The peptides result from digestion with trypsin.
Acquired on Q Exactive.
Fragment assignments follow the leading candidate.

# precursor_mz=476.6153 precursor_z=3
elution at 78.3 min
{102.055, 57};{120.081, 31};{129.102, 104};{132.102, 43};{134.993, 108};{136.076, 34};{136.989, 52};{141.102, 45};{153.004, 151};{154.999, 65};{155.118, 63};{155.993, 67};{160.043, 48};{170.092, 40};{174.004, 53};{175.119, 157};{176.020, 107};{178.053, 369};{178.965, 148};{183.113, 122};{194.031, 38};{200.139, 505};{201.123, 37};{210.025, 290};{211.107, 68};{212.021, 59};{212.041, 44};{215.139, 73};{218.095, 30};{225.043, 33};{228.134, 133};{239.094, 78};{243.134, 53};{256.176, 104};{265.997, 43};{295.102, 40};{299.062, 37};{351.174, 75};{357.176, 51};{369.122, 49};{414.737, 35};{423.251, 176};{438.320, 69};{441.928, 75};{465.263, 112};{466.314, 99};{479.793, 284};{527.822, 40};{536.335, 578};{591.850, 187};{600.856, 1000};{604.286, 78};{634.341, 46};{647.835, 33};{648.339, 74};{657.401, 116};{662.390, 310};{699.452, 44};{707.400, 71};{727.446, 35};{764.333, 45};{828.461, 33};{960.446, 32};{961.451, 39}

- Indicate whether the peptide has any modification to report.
  None.

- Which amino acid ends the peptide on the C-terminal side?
  The residue is arginine (R).

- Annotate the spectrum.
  {"y_10++": 600.856, "y_9++": 536.335, "a_2": 200.139, "y_8++": 479.793, "y_10-H2O++": 591.850, "y_7++": 423.251, "y_1": 175.119, "b_2": 228.134, "LS-H2O internal": 183.113, "y_11++": 657.401, "LE-CO internal": 215.139, "b_2-NH3": 211.107, "immonium E": 102.055, "LE internal": 243.134, "b_3": 357.176, "y_9-NH3++": 527.822, "LS internal": 201.123, "y_7-NH3++": 414.737, "y_7-NH3": 828.461}

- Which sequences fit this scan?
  {"NLELLSVARKER": "99%"}

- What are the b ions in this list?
  b2 and b3.

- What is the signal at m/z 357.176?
  The signal at m/z 357.176 corresponds to b_3, namely the first 3 residues (NLE), charge 1+.

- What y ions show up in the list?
  y1, y7, y8, y9, y10 and y11.